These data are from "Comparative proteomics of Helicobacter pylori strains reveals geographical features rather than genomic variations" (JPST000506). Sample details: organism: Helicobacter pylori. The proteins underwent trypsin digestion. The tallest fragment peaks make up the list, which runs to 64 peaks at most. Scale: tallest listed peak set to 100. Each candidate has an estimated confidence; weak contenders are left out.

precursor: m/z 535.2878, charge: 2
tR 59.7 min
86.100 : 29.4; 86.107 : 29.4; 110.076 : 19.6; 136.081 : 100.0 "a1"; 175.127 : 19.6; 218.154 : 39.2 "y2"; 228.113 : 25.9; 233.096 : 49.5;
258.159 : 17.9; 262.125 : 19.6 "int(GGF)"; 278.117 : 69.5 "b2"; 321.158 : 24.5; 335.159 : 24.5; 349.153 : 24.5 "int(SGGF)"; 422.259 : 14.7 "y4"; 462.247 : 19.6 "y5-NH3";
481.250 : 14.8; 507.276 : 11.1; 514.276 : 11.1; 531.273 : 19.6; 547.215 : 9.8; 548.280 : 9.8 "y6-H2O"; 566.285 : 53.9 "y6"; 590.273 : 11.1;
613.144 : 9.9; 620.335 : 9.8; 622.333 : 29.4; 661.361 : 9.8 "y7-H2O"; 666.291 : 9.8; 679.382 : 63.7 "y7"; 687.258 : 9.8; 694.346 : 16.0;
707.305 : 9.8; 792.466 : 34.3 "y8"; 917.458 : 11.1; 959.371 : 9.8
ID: YNLLSGGFAK
Probability: 90%
Modifications: none | Monoisotopic mass: 1068.5604 Da | Precursor error: +0.6 ppm | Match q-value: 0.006 | Protein: Ribosomal RNA small subunit methyltransferase H (rsmH, O25411) | Location: 75-84